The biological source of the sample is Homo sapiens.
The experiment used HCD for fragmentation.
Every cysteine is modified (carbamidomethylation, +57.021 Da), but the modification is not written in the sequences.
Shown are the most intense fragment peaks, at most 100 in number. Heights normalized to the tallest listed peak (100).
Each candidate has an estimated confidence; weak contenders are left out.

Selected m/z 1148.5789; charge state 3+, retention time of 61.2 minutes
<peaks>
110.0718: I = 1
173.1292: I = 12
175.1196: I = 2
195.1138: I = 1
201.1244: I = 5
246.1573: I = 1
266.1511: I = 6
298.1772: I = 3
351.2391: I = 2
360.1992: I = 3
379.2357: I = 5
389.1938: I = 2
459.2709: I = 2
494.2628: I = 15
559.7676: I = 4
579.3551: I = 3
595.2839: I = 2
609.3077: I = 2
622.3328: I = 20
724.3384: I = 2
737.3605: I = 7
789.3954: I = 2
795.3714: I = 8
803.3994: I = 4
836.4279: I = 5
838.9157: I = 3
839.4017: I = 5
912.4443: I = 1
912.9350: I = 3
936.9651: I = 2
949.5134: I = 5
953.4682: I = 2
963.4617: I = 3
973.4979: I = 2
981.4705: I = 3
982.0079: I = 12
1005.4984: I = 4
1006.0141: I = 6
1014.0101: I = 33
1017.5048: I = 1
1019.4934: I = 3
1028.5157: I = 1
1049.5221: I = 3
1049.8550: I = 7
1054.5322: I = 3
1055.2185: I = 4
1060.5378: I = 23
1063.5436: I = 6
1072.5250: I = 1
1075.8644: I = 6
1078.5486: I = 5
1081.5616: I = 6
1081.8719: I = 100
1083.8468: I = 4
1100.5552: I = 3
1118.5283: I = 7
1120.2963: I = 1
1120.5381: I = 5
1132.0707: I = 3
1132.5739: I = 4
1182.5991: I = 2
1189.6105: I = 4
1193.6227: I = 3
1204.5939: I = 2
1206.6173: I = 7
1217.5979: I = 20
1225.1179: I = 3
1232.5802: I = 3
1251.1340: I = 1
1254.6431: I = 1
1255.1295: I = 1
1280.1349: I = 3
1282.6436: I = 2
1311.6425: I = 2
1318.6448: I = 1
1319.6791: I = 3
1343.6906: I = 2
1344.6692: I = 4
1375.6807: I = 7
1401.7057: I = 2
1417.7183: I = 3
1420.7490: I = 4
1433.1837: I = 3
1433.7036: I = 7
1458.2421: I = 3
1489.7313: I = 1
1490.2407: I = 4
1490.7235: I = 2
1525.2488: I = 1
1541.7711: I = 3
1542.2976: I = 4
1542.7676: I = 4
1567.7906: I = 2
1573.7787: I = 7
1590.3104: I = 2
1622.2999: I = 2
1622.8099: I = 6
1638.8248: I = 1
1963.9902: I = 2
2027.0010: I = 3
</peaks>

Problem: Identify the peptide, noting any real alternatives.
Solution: SLPPALDWDSVHVPGPHAM(+15.99)TIQELVDYVNAR - confident

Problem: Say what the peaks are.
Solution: {"110.0718": "Imm-H", "173.1292": "a2", "175.1196": "y1", "201.1244": "b2", "246.1573": "y2", "266.1511": "internal-PPA", "298.1772": "b3", "360.1992": "y3", "379.2357": "internal-LPPA", "389.1938": "internal-PGPH", "459.2709": "y4", "494.2628": "internal-PPALD", "579.3551": "b6", "622.3328": "y5", "737.3605": "y6", "836.4279": "y7", "936.9651": "y16 2+", "949.5134": "y8", "982.0079": "y18-CH4SO 2+", "1005.4984": "y18-NH3 2+", "1014.0101": "y18 2+", "1049.5221": "y28 3+", "1049.8550": "y28 3+ M+1", "1054.5322": "y19-H2O 2+", "1060.5378": "y9-H2O", "1063.5436": "y19 2+", "1078.5486": "y9", "1081.8719": "y29 3+", "1132.0707": "y20 2+", "1132.5739": "y20 2+ M+1", "1206.6173": "y10", "1225.1179": "y22 2+", "1282.6436": "y23 2+", "1318.6448": "b12", "1375.6807": "y24 2+", "1417.7183": "b13", "1420.7490": "y12", "1433.1837": "y25 2+", "1489.7313": "y26 2+", "1490.2407": "y26 2+ M+1", "1525.2488": "y27 2+", "1541.7711": "y28-CH4SO 2+", "1542.7676": "b28 2+", "1567.7906": "y13", "1573.7787": "y28 2+", "1590.3104": "y29-CH4SO 2+", "1622.2999": "y29 2+", "1622.8099": "y29 2+ M+1", "1638.8248": "y14", "2027.0010": "y18"}